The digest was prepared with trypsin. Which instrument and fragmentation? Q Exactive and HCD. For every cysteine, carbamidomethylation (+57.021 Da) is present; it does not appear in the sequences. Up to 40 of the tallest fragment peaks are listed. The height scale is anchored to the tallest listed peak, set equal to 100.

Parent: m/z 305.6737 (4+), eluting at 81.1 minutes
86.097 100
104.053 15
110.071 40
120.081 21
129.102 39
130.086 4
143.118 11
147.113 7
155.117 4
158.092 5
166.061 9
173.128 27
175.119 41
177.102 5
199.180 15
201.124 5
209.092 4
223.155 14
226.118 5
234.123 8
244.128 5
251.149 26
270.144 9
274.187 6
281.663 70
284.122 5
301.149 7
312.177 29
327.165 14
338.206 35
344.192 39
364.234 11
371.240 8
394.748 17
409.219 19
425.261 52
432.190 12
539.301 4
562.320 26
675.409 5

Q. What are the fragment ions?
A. {"175.12": "y1", "312.18": "y2", "425.26": "y3", "562.32": "y4", "281.66": "y4^2+", "675.41": "y5", "338.21": "y5^2+", "394.75": "y6^2+", "244.13": "b2", "301.15": "b3", "432.19": "b4", "158.09": "y1-NH3", "226.12": "b2-H2O", "284.12": "b3-NH3", "223.16": "int LH-CO", "251.15": "int LH", "364.23": "int LLH", "86.10": "L/I immonium", "104.05": "M immonium", "110.07": "H immonium"}

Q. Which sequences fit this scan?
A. KN(+0.98)GMLLHIHR, very high, 98%

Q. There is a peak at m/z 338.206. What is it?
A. m/z 338.206 is due to y5^2+, that is, the last 5 residues (LHIHR), charge 2+.

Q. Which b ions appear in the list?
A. b2, b3 and b4.